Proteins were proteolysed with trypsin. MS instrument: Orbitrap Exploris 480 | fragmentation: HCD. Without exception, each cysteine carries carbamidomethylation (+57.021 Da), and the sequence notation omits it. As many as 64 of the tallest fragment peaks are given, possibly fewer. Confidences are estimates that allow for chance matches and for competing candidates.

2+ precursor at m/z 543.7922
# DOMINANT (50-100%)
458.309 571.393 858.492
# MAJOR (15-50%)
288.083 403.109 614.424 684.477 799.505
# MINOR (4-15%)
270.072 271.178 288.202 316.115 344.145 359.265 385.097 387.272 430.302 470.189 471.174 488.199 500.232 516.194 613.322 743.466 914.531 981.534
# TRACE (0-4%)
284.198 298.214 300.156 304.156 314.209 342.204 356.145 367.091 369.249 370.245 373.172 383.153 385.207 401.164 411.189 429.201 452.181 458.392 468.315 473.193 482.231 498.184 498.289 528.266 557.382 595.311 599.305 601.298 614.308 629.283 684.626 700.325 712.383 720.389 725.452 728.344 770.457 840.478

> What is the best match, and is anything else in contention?
DGDDILAVIR
P(correct): 99%
Close rivals: n/a

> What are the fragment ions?
  288.20 y2
  387.27 y3
  458.31 y4
  571.39 y5
  684.48 y6
  799.51 y7
  914.53 y8
  288.08 b3
  403.11 b4
  516.19 b5
  629.28 b6
  271.18 y2-NH3
  370.25 y3-NH3
  270.07 b3-H2O
  385.10 b4-H2O
  498.18 b5-H2O
  488.20 a5
  284.20 internal-LAV
  298.21 internal-ILA
  342.20 internal-DIL
  401.16 internal-GDDI
Likely also present: DLDEALALVK/2 at m/z 543.81, with b3 344.15, y3 359.27, y4 430.30, y6 614.42, b7 728.34, y7 743.47, y8 858.49